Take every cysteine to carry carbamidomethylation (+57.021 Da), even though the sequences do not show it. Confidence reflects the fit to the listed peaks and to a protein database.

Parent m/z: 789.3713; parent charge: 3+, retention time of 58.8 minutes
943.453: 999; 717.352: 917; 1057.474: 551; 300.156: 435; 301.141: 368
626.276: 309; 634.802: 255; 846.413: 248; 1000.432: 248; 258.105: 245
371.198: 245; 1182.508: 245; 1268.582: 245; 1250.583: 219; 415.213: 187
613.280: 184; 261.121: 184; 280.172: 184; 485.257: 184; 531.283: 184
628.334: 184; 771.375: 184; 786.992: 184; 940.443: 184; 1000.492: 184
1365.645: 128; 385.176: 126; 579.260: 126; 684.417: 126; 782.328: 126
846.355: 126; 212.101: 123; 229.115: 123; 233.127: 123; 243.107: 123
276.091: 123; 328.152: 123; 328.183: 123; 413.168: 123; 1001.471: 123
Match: IDAAQNWLADPNGGPEGEENIR
Confidence: strong, 90%
Elemental formula: C100H152N30O37
Calculated monoisotopic mass: 2365.0935 Da
Precursor error: -0.6 ppm
Intensity explained: 52%
Cleavages seen: 8 of 21
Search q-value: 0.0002
Precursor neutral mass: 2365.092 Da
Peak assignments: 531.283 [y4], 717.352 [y6], 943.453 [y8], 1057.474 [y10], 1268.582 [y12], 634.802 [y12(2+)], 229.115 [b2], 300.156 [b3], 371.198 [b4], 1250.583 [y12-H2O], 626.276 [y12-NH3(2+)], 212.101 [internal-PN], 243.107 [internal-QN], 413.168 [internal-PEGE]

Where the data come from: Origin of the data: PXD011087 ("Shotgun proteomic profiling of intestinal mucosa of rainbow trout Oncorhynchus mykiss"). Sample organism: Oncorhynchus mykiss. Recorded for this sample: material: posterior intestinal mucosa; treatment: mock exposure (sterile tryptic soya broth); time: 3 days post exposure; extract: FASP tryptic digest. Digestion of the proteins employed trypsin. What were the spectra measured on? TripleTOF 5600.